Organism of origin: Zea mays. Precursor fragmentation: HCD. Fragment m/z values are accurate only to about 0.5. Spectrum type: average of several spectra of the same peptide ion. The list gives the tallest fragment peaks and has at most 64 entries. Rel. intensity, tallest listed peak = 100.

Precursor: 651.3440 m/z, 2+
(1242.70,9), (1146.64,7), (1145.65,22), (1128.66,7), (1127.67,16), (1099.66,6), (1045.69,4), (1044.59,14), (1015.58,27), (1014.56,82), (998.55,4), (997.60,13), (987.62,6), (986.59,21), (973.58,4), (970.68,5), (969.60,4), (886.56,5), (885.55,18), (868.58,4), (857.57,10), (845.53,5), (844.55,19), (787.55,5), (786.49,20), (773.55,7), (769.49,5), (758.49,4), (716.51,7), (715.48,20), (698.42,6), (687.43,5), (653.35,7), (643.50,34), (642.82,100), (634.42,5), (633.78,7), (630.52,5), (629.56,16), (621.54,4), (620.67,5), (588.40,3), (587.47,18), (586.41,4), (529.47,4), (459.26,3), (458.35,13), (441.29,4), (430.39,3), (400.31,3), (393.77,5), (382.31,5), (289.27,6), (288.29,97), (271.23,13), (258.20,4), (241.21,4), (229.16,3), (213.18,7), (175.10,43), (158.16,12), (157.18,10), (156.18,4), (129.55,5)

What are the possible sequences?
- RTAEAGEAVELR | 99%

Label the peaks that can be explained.
ion	m/z
y1+	175.10
y2+	288.29
y5+	587.47
y7+	773.55
y8+	844.55
y9+	973.58
y10+	1044.59
y11+	1145.65
b2+	258.20
b4+	458.35
b5+	529.47
b6+	586.41
b7+	715.48
b8+	786.49
b9+	885.55
b10+	1014.56
b11+	1127.67
y1-H2O+	157.18
y1-NH3+	158.16
y2-NH3+	271.23
y3-NH3+	400.31
b2-NH3+	241.21
b4-NH3+	441.29
b8-NH3+	769.49
b9-NH3+	868.58
b10-NH3+	997.60
a4+	430.39
a7+	687.43
a8+	758.49
a9+	857.57
a10+	986.59
a11+	1099.66
p-H2O++	642.82
b4+ isotope	459.26
y5+ isotope	588.40
b8+ isotope	787.55
y8+ isotope	845.53
b9+ isotope	886.56
b10-NH3+ isotope	998.55
b10+ isotope	1015.58
y10+ isotope	1045.69
y11+ isotope	1146.64